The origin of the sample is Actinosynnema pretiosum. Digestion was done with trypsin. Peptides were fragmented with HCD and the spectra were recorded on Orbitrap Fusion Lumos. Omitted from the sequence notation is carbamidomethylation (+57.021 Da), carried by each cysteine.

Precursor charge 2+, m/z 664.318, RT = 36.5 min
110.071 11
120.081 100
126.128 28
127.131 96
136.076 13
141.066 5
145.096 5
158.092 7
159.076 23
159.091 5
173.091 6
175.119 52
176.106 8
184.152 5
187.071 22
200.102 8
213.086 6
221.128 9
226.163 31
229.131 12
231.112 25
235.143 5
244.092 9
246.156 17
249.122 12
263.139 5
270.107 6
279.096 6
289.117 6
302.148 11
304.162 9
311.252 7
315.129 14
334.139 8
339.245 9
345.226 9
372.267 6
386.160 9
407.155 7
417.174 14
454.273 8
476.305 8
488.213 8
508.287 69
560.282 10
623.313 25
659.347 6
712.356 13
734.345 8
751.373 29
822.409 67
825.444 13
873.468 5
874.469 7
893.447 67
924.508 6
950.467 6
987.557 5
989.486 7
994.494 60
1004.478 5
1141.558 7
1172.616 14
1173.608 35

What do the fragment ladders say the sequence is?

Charge 2+ and m/z 664.318 put the neutral mass of the precursor at 1326.621 Da.

y fragments, read from the C-terminus, starting with one water and one proton (19.018):
y1 175.119: +156.101 = R
y2 246.156: +71.037 = A
y3 345.226: +99.070 = V
y4 508.287: +163.061 = Y
y5 623.313: +115.026 = D
y6 751.373: +128.060 = Q
y7 822.409: +71.036 = A
y8 893.447: +71.038 = A
y9 994.494: +101.047 = T
y10 1141.558: +147.064 = F
Last y ion to whole peptide (MH+): 186.07 = a gap, perhaps W, or A + D, or E + G

Stepping through the b ions from the N-terminus, beginning from a proton (1.007):
b? 187.071: +186.064 = a gap, perhaps W, or A + D, or E + G
b? 334.139: +147.068 = F

Partial sequence: [186.064]FTAAQDYVAR.

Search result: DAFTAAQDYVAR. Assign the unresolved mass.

- DA: calculated 186.064, observed 186.064
Whole peptide: calculated 1326.620 Da, measured 1326.621.

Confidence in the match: 99%
Peak labels: 120.08 immonium F | 136.08 immonium Y | 145.10 internal TA-CO | 158.09 y(1)-NH3 | 159.08 a(2) | 173.09 internal TA | 175.12 y(1) | 187.07 b(2) | 200.10 internal AQ | 221.13 internal FT-CO | 229.13 y(2)-NH3 | 231.11 internal FT-H2O | 235.14 internal YV-CO | 244.09 internal QD | 246.16 y(2) | 249.12 internal FT | 263.14 internal YV | 279.10 internal DY | 315.13 internal AQD | 334.14 b(3) | 345.23 y(3) | 407.16 internal QDY | 417.17 b(4)-H2O | 488.21 b(5)-H2O | 508.29 y(4) | 623.31 y(5) | 734.35 y(6)-NH3 | 751.37 y(6) | 822.41 y(7) | 893.45 y(8) | 994.49 y(9) | 1141.56 y(10)